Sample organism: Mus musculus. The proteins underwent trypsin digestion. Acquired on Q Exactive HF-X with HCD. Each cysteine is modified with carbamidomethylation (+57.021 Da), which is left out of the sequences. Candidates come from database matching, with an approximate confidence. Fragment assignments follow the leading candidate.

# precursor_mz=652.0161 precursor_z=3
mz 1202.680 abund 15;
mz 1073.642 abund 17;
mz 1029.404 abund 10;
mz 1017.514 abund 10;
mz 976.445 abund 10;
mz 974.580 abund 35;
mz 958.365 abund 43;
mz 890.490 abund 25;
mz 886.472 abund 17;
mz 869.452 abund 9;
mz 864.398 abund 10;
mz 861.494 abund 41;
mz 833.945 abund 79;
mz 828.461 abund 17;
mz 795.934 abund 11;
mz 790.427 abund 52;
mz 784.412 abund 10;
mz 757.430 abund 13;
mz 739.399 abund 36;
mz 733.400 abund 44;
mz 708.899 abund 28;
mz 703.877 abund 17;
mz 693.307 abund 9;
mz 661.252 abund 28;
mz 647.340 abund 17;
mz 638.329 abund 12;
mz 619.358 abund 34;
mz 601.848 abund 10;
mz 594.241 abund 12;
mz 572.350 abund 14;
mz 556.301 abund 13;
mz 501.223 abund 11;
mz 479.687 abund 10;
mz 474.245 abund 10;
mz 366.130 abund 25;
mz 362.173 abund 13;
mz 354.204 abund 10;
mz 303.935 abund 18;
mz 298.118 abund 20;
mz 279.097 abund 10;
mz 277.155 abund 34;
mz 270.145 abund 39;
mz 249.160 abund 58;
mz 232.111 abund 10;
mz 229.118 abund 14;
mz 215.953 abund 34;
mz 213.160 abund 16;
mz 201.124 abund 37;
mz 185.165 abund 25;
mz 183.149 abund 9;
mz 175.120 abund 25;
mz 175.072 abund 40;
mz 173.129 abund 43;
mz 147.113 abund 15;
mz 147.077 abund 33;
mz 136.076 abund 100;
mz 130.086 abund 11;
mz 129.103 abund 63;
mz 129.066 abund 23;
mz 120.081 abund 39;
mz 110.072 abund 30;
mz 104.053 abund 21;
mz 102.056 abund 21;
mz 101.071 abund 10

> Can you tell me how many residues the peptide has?
17 residues.

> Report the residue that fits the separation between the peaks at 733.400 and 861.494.
Peak-to-peak difference 128.094; matches lysine (K), residue mass 128.095.

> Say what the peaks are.
m/z 175.12: y1
m/z 619.36: y5
m/z 733.40: y6
m/z 861.49: y7
m/z 974.58: y8
m/z 1073.64: y9
m/z 1202.68: y10
m/z 601.85: y10++
m/z 708.90: y12++
m/z 790.43: y13++
m/z 833.95: y14++
m/z 556.30: y14+++
m/z 890.49: y15++
m/z 175.07: b2
m/z 270.15: b3-H2O
m/z 147.08: a2
m/z 173.13: int. SL-CO
m/z 185.17: int. VI-CO
m/z 201.12: int. SL
m/z 213.16: int. VI
m/z 229.12: int. VE
m/z 279.10: int. YD
m/z 366.13: int. SYD
m/z 102.06: imm. E
m/z 120.08: imm. F
m/z 136.08: imm. Y

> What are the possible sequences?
{"SSLSYDVEVIKNPFSIR": 0.99}